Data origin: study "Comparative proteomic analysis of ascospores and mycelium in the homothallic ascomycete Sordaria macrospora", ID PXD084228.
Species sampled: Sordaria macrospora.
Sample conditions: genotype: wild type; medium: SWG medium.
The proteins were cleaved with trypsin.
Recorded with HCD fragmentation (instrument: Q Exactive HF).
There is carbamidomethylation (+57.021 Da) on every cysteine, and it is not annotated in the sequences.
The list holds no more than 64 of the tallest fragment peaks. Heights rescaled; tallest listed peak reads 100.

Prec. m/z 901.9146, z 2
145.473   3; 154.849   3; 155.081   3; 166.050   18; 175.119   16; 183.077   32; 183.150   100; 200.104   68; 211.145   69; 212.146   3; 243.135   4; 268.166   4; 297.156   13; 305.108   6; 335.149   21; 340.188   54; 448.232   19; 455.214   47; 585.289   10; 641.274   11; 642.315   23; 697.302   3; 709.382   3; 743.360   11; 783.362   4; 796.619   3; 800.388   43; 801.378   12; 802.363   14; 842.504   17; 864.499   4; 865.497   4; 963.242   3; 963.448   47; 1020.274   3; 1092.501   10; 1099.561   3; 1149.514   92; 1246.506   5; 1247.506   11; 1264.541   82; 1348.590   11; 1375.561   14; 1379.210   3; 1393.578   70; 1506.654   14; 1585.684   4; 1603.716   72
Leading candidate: AQPLEN[Deamidated]GEYGTGHLCR - confident
PTMs: deamidation on N6 | Elemental formula: C75H115N23O27S | Error: +5.2 ppm | Explained intensity: 90% | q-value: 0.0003 | From protein: Pyruvate decarboxylase (SMACR_04539, A0A8S8ZR47) | Protein positions: 400-415 | Organism: Sordaria macrospora | Stretches of unproven order: A1-Q2
Ions assigned: 175.119 y1 | 183.077 b2-17 | 183.150 internal PL-28 | 200.104 b2 | 211.145 internal PL | 212.146 internal PL 13C | 243.135 internal LE | 297.156 b3 | 335.149 y2 | 340.188 internal PLE | 448.232 y3 | 455.214 internal PLEN[Deamidated] | 585.289 y4 | 641.274 internal PLEN[Deamidated]GE | 642.315 y5 | 697.302 y12^2 | 743.360 y6 | 783.362 y7-17 | 800.388 y7 | 802.363 y14^2 | 963.448 y8 | 1092.501 y9 | 1149.514 y10 | 1247.506 y11-17 | 1264.541 y11 | 1375.561 y12-18 | 1393.578 y12 | 1506.654 y13 | 1585.684 y14-18 | 1603.716 y14